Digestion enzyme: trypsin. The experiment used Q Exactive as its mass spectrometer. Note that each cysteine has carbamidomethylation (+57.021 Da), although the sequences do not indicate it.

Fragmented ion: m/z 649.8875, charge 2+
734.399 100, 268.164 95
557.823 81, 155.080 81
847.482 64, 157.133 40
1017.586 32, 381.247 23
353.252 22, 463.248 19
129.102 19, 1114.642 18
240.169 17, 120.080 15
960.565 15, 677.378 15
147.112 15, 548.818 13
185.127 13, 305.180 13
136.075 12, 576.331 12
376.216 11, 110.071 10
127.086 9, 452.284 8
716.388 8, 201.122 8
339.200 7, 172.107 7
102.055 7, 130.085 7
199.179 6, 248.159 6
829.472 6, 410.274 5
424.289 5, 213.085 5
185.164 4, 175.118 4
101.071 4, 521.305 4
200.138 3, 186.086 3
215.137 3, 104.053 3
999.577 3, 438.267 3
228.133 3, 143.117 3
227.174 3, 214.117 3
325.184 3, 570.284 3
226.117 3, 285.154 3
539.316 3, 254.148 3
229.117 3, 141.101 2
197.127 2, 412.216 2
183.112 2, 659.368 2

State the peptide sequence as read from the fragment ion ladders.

The precursor sits at m/z 649.8875 with charge 2+, so the neutral mass is 1297.760 Da.

The y series goes from the C-terminus, and its starting value is water plus a proton (19.018):
y1 147.112: +128.094 = K
y2 248.159: +101.047 = T
y3 305.180: +57.021 = G
y4 376.216: +71.036 = A
y5 463.248: +87.032 = S
y6 576.331: +113.083 = L/I
y7 677.378: +101.047 = T
y8 734.399: +57.021 = G
y9 847.482: +113.083 = L/I
y10 960.565: +113.083 = L/I
y11 1017.586: +57.021 = G
y12 1114.642: +97.056 = P
Beyond the last y ion, up to the whole peptide (MH+): 184.13 = a gap consistent with A + L/I

Reading from the N-terminal end, the b series starts at a proton (1.007):
b2 185.127: +184.120 = a gap consistent with A + L/I
b4 339.200: +154.073 = a gap consistent with G + P
b5 452.284: +113.084 = L/I

Together the steps give [184.120]PGLLGTLSAGTK, with each open stretch written as its mass. Mass does not tell L from I, so L stands for either.

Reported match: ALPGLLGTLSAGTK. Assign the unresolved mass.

184.120: AL, 184.121 by calculation
The peptide's calculated mass is 1297.761 Da.

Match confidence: 0.99
Fragment annotation:
- 127.086: int PG-CO
- 129.102: y1-H2O
- 130.085: y1-NH3
- 147.112: y1
- 155.080: int PG
- 157.133: a2
- 183.112: int LS-H2O
- 185.127: b2
- 197.127: int TL-H2O
- 199.179: int LL-CO
- 201.122: int LS
- 215.137: int TL
- 227.174: int LL
- 248.159: y2
- 268.164: int LPG
- 305.180: y3
- 339.200: b4
- 376.216: y4
- 381.247: int LPGL
- 424.289: a5
- 438.267: int PGLLG
- 452.284: b5
- 463.248: y5
- 539.316: int PGLLGT
- 548.818: y12-H2O++
- 557.823: y12++
- 576.331: y6
- 659.368: y7-H2O
- 677.378: y7
- 716.388: y8-H2O
- 734.399: y8
- 829.472: y9-H2O
- 847.482: y9
- 960.565: y10
- 999.577: y11-H2O
- 1017.586: y11
- 1114.642: y12